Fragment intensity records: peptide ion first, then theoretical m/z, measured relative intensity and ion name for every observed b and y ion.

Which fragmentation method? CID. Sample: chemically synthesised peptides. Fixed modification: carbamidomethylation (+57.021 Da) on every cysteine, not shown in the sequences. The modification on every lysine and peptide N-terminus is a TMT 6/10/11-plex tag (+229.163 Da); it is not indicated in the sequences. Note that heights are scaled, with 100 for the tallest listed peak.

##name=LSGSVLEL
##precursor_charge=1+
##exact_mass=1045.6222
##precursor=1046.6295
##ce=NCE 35
|mz|abundance %|Ion|
|-----|-----|-----|
|343.25|5.0|b1|
|430.29|5.0|b2|
|487.31|4.0|b3|
|574.34|19.0|b4|
|673.41|37.0|b5|
|704.38|1.0|y7|
|786.49|50.0|b6|
|915.53|100.0|b7|

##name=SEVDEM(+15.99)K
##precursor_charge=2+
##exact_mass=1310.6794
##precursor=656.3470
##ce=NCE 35
|mz|abundance %|Ion|
|-----|-----|-----|
|446.24|100.0|b2|
|523.31|50.0|y2|
|545.31|50.0|b3|
|660.34|100.0|b4|
|789.38|50.0|b5|

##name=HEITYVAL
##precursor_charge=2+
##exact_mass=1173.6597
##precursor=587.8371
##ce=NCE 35
|mz|abundance %|Ion|
|-----|-----|-----|
|203.14|3.0|y2|
|302.21|2.0|y3|
|355.71|1.0|b4^2|
|367.23|1.0|b1|
|437.24|26.0|b5^2|
|465.27|2.0|y4|
|486.77|78.0|b6^2|
|522.29|100.0|b7^2|
|566.32|4.0|y5|
|609.36|3.0|b3|
|710.40|4.0|b4|
|873.47|9.0|b5|
|972.54|10.0|b6|

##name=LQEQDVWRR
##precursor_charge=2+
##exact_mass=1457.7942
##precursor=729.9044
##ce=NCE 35
|mz|abundance %|Ion|
|-----|-----|-----|
|343.25|6.3|b1|
|471.31|8.9|b2|
|517.30|2.5|y3|
|558.78|2.5|y8^2|
|600.36|32.9|b3|
|616.37|63.3|y4|
|642.85|32.9|b8^2|
|843.44|100.0|b5|
|859.45|13.9|y6|
|942.51|10.1|b6|
|988.50|2.5|y7|
|1116.55|2.5|y8|
|1128.59|6.3|b7|
|1284.69|73.4|b8|

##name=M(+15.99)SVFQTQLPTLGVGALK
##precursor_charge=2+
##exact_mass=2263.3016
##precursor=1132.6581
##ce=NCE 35
|mz|abundance %|Ion|
|-----|-----|-----|
|376.28|9.0|y1|
|377.21|2.0|b1|
|464.24|2.0|b2|
|489.36|6.0|y2|
|560.40|3.0|y3|
|563.31|4.0|b3|
|617.42|17.0|y4|
|663.42|1.0|y11^2|
|710.37|5.0|b4|
|716.49|5.0|y5|
|773.51|29.0|y6|
|838.43|9.0|b5|
|886.59|8.0|y7|
|939.48|6.0|b6|
|987.64|4.0|y8|
|1067.54|20.0|b7|
|1084.69|100.0|y9|
|1180.62|39.0|b8|
|1197.78|20.0|y10|
|1325.84|9.0|y11|
|1378.72|3.0|b10|
|1426.88|15.0|y12|
|1491.81|6.0|b11|
|1548.83|2.0|b12|
|1554.94|6.0|y13|
|1647.90|4.0|b13|
|1702.01|10.0|y14|
|1775.96|2.0|b15|
|1801.08|2.0|y15|
|1888.11|3.0|y16|
|1889.04|5.0|b16|

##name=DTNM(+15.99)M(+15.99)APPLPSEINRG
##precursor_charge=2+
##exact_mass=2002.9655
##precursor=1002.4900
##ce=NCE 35
|mz|abundance %|Ion|
|-----|-----|-----|
|345.20|11.1|b1|
|772.39|66.7|y7|
|925.40|44.4|b6|
|1079.58|100.0|y10|
|1150.62|11.1|y11|
|1232.59|22.2|b9|

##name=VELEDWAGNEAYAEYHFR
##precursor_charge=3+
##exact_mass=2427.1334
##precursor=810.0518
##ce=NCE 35
|mz|abundance %|Ion|
|-----|-----|-----|
|230.13|9.7|y3^2|
|322.19|12.9|y2|
|329.24|6.4|b1|
|376.18|25.8|y5^2|
|411.70|3.2|y6^2|
|458.28|12.9|b2|
|459.25|22.6|y3|
|493.23|16.1|y7^2|
|528.75|9.7|y8^2|
|571.37|16.1|b3|
|593.27|9.7|y9^2|
|622.31|51.6|y4|
|650.29|29.0|y10^2|
|678.80|51.6|y11^2|
|700.41|100.0|b4|
|714.32|12.9|y12^2|
|751.35|54.8|y5|
|815.43|51.6|b5|
|822.39|80.6|y6|
|864.87|6.4|y14^2|
|929.40|9.7|y15^2|
|985.45|100.0|y7|
|1001.51|48.4|b6|
|1050.46|3.2|y17^2|
|1053.98|32.2|b16^2|
|1056.49|71.0|y8|
|1072.55|61.3|b7|
|1127.52|12.9|b17^2|
|1129.57|38.7|b8|
|1185.53|16.1|y9|
|1243.62|16.1|b9|
|1299.58|6.4|y10|
|1356.60|16.1|y11|
|1372.66|9.7|b10|
|1427.63|9.7|y12|
|1443.70|12.9|b11|
|1606.76|3.2|b12|